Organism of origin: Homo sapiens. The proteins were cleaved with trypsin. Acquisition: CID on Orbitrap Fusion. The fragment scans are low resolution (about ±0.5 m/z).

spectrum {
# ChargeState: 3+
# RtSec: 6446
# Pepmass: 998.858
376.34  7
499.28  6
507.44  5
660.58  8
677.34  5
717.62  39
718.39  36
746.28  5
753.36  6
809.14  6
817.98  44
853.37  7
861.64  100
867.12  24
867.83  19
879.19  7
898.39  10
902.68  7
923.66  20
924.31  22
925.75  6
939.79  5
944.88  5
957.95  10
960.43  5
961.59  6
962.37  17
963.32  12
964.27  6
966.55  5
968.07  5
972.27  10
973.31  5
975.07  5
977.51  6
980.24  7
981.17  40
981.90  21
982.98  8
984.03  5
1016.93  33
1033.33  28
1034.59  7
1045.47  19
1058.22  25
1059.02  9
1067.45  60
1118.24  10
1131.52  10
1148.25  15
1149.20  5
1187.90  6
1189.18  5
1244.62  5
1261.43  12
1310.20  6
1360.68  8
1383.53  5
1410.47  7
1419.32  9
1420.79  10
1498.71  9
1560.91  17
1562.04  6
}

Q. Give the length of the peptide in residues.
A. It has 22 residues.

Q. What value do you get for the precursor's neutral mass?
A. 2993.552 Da = 3 × (m/z − 1.00728).

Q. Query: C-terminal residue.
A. That is lysine (K).

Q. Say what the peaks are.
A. 660.58 [b8²⁺], 677.34 [y4], 717.62 [b9²⁺], 753.36 [b10²⁺], 817.98 [b11²⁺], 861.64 [y6], 867.12 [b12²⁺], 902.68 [y15²⁺], 924.31 [b13²⁺], 962.37 [y7], 963.32 [y7+i], 972.27 [b14-H2O²⁺], 981.17 [b14²⁺], 1016.93 [b15²⁺], 1033.33 [y8], 1058.22 [b16-H2O²⁺], 1067.45 [b16²⁺], 1131.52 [y9-NH3], 1148.25 [y9], 1149.20 [y9+i], 1187.90 [b19²⁺], 1261.43 [y10], 1310.20 [b21²⁺], 1360.68 [y11]

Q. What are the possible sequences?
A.
  [+229.1629]-SEGNEK[+229.1629]SEDAEVLDATPSGIMK[+229.1629] (confidence 0.99)